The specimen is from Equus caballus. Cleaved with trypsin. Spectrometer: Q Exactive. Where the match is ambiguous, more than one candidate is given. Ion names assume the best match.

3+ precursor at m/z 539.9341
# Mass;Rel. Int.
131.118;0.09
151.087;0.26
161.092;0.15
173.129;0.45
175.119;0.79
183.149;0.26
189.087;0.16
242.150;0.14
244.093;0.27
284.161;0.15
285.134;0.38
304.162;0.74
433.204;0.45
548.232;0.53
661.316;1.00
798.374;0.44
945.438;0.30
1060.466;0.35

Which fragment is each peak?
y1 +R 175.119, y2 +E 304.162, y3 +E 433.204, y4 +D 548.232, y5 +L 661.316, y6 +H 798.374, y7 +F 945.438, y8 +D 1060.466, int. TS-CO 161.092, int. TS 189.087, int. LQ 242.150, int. QD 244.093, int. FH 285.134

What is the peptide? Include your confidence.
KTSLQDFHLDEER
How sure: 99%
Alternatives: none

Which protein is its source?
Serpin family F member 1 (SERPINF1, A0A9L0TIY3), residues 234 to 246 (shared; other genes: 1).

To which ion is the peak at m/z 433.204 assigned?
The ion y3 accounts for m/z 433.204: the last 3 residues (EER), charge 1+.